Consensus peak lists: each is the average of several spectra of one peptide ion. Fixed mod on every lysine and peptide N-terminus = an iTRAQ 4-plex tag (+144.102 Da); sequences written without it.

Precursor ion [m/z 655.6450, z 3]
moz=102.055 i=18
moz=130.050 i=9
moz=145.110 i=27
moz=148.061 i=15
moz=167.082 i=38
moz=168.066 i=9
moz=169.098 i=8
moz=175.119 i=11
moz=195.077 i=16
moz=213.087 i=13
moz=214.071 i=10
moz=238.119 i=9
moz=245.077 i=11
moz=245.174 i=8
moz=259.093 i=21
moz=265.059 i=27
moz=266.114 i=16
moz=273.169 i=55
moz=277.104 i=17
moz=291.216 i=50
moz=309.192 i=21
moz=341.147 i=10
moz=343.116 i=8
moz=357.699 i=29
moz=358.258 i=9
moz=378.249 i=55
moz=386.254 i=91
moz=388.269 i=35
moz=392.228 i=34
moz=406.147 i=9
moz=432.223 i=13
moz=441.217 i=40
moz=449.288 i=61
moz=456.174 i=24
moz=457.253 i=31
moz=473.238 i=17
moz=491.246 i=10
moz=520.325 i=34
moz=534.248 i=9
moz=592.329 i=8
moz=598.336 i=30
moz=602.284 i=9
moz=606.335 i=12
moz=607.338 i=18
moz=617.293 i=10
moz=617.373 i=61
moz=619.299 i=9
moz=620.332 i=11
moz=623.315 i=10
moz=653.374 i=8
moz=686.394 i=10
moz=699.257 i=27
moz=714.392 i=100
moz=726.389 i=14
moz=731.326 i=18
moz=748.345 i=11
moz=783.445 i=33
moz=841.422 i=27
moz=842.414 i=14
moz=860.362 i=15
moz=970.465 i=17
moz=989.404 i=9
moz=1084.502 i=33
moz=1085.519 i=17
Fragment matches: 386.254 [b2]; 449.288 [y3]; 617.373 [y5]; 273.169 [b1]; 378.249 [y2]; 291.216 [y1]; 441.217 [y7^2]; 392.228 [y7-H3PO4^2]; 520.325 [y4]; 1084.502 [b8]; 783.445 [y7-H3PO4]; 598.336 [b4]; 841.422 [b6]; 145.110 [tag ion]; 265.059 [int. PS[Phospho]]; 699.257 [int. PDQDEN]; 456.174 [int. PDQD]; 309.192 [y5^2]; 102.055 [immonium E]; 970.465 [b7]; 1085.519 [b8 M+1]; 726.389 [b5]; 842.414 [b6 M+1]; 213.087 [int. PD]; 245.077 [int. DE]; 341.147 [int. PDQ]; 686.394 [y6-H3PO4]; 358.258 [a2]; 245.174 [a1]; 169.098 [int. PA]
Interpretation: QIPDQDENPS[Phospho]PAASK
Estimated confidence: very strong
Other candidates: -
Modifications: phosphorylation on S10
Molecular formula: C74[13C]6H130N21[15N]2O32P
Matched intensity: 60%
Bond coverage: 12 of 14
Organism: Mus musculus

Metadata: The biological material was derived from Mus musculus. These are HCD spectra.